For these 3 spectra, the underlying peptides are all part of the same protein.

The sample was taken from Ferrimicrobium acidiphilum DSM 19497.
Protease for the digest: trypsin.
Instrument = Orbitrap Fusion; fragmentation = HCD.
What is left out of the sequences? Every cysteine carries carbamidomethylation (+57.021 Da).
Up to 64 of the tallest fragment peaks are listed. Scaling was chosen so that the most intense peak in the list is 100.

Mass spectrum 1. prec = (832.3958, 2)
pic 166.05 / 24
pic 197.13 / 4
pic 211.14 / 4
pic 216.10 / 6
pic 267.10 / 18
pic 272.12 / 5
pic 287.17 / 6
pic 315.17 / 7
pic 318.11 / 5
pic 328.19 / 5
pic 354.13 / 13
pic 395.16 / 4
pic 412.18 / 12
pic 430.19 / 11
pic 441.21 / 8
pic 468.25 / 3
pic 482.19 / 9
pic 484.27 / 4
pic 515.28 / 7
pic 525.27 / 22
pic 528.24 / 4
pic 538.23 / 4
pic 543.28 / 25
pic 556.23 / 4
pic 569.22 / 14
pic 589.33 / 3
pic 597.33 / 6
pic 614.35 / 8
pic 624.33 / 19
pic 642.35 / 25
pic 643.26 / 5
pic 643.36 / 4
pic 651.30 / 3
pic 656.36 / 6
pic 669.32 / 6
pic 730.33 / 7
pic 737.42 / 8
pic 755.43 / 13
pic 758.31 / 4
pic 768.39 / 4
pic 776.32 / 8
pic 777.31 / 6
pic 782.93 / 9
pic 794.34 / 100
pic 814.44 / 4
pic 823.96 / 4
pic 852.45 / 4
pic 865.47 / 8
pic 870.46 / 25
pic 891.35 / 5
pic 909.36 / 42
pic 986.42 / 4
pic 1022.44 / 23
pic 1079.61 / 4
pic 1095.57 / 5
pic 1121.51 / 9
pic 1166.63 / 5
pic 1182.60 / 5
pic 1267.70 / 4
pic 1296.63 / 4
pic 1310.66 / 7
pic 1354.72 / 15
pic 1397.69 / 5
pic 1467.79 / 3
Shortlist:
#1 SAGVDLVLDPQSQSTM(+15.99), probability 0.99
Annotation:
m/z 794.34: y_7
m/z 909.36: y_8
m/z 543.28: b_6
m/z 642.35: b_7
m/z 870.46: b_9
m/z 166.05: y_1
m/z 1022.44: y_9
m/z 525.27: b_6-H2O
m/z 624.33: b_7-H2O
m/z 267.10: y_2
m/z 569.22: y_5
m/z 755.43: b_8
m/z 354.13: y_3
m/z 412.18: b_5-H2O
m/z 430.19: b_5
m/z 1121.51: y_10
m/z 482.19: y_4
m/z 776.32: y_7-H2O
m/z 614.35: a_7
m/z 441.21: int PQSQ
m/z 737.42: b_8-H2O
m/z 515.28: a_6
m/z 315.17: b_4
m/z 1310.66: b_13
m/z 730.33: y_7-CH4SO
m/z 287.17: a_4
m/z 777.31: y_7-NH3
m/z 216.10: b_3
m/z 1182.60: b_12
m/z 891.35: y_8-H2O
m/z 328.19: int VDL
m/z 272.12: int GVD
m/z 1397.69: b_14
m/z 1095.57: b_11
m/z 852.45: b_9-H2O
m/z 528.24: int PQSQS

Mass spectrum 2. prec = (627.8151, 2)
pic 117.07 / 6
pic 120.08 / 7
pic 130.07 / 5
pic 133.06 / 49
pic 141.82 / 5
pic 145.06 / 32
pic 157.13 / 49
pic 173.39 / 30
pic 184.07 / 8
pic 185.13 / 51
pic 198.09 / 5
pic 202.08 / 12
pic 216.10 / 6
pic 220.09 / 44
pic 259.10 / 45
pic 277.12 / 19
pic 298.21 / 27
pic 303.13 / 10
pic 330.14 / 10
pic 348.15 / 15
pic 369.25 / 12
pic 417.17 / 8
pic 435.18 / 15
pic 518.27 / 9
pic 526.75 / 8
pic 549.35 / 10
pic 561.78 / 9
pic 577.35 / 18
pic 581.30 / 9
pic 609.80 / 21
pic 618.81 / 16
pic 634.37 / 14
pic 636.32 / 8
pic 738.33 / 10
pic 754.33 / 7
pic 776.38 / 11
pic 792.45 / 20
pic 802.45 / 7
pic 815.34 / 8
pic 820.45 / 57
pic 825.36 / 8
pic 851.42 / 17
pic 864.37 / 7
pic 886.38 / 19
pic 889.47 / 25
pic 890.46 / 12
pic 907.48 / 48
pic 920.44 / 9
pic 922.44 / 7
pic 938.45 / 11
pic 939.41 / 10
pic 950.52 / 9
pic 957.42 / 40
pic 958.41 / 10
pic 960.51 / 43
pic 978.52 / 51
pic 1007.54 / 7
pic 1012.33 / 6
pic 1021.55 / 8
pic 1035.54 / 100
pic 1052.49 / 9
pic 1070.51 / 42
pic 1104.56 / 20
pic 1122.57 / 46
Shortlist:
#1 ALLAAHGWSAGSGG, probability 0.99
Annotation:
m/z 1035.54: b_11
m/z 820.45: b_8
m/z 978.52: b_10
m/z 185.13: b_2
m/z 133.06: y_2
m/z 157.13: a_2
m/z 907.48: b_9
m/z 1122.57: b_12
m/z 259.10: y_4-H2O
m/z 220.09: y_3
m/z 960.51: b_10-H2O
m/z 1070.51: y_12
m/z 957.42: y_11
m/z 145.06: int GS
m/z 298.21: b_3
m/z 889.47: b_9-H2O
m/z 1104.56: b_12-H2O
m/z 792.45: a_8
m/z 277.12: y_4
m/z 886.38: y_10
m/z 577.35: b_6
m/z 618.81: p-H2O²⁺
m/z 435.18: y_6
m/z 348.15: y_5
m/z 634.37: b_7
m/z 369.25: b_4
m/z 202.08: y_3-H2O
m/z 549.35: a_6
m/z 939.41: y_11-H2O
m/z 303.13: int SAGS
m/z 330.14: y_5-H2O
m/z 581.30: b_13-H2O²⁺
m/z 1052.49: y_12-H2O
m/z 950.52: a_10
m/z 561.78: b_12²⁺
m/z 518.27: b_11²⁺
m/z 815.34: y_9
m/z 417.17: y_6-H2O
m/z 526.75: y_12-H2O²⁺
m/z 1007.54: a_11
m/z 802.45: b_8-H2O
m/z 216.10: int SAG
m/z 117.07: int GS-CO
m/z 198.09: int SAG-H2O

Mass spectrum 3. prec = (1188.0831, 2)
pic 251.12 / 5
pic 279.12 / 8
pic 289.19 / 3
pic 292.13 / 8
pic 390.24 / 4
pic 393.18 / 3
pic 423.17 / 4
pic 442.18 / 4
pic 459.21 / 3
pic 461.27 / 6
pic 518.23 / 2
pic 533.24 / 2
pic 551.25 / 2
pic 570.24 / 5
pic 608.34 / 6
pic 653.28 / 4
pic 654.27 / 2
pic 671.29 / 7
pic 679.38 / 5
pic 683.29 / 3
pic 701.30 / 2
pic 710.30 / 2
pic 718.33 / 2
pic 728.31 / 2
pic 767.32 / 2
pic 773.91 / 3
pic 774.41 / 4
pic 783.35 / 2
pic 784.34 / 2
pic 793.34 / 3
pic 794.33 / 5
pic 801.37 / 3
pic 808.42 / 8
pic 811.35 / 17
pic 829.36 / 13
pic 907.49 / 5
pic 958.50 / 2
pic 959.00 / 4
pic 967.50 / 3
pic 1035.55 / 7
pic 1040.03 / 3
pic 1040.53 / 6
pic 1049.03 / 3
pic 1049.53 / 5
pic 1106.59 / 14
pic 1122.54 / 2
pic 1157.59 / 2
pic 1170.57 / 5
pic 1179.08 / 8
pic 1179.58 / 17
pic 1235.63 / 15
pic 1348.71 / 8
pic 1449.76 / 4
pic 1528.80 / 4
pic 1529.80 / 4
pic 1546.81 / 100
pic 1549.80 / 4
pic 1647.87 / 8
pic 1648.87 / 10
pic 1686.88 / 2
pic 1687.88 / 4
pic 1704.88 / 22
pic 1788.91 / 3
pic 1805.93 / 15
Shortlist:
#1 FMYQTGTPTLQ(+0.98)AQVEAFATAAK, probability 0.99
Annotation:
m/z 1546.81: y_15
m/z 1704.88: y_17
m/z 811.35: b_7-H2O
m/z 1179.58: p-NH3²⁺
m/z 1805.93: y_18
m/z 1235.63: y_12
m/z 1106.59: y_11
m/z 829.36: b_7
m/z 1648.87: y_16 isotope
m/z 279.12: b_2
m/z 808.42: y_8
m/z 292.13: int YQ
m/z 1647.87: y_16
m/z 1348.71: y_13
m/z 1179.08: p-H2O²⁺
m/z 671.29: b_5
m/z 1035.55: y_10
m/z 461.27: y_5
m/z 1040.53: y_20-NH3²⁺
m/z 608.34: y_6
m/z 679.38: y_7
m/z 570.24: b_4
m/z 907.49: y_9
m/z 1049.53: y_20²⁺ isotope
m/z 251.12: a_2
m/z 1529.80: y_15-NH3
m/z 442.18: b_3
m/z 1528.80: y_15-H2O
m/z 959.00: y_19-NH3²⁺
m/z 774.41: y_15²⁺ isotope
m/z 1687.88: y_17-NH3
m/z 653.28: b_5-H2O
m/z 1449.76: y_14
m/z 423.17: int MYQ
m/z 390.24: y_4
m/z 773.91: y_15²⁺
m/z 1040.03: y_20-H2O²⁺
m/z 967.50: y_19²⁺
m/z 1788.91: y_18-NH3
m/z 289.19: y_3
m/z 801.37: a_7
m/z 1049.03: y_20²⁺
m/z 393.18: int YQT
m/z 958.50: y_19-H2O²⁺
m/z 1122.54: b_10-H2O
m/z 1686.88: y_17-H2O
m/z 728.31: b_6
m/z 710.30: b_6-H2O

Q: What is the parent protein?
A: Bacterial extracellular solute-binding protein (FEAC_02050, A0A0D8FX36).

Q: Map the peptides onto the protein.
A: ALLAAHGWSAGSGG (407-420), FMYQTGTPTLQAQVEAFATAAK (448-469), SAGVDLVLDPQSQSTM (470-485).

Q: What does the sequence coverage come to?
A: 9% of the sequence (52 out of 605 residues).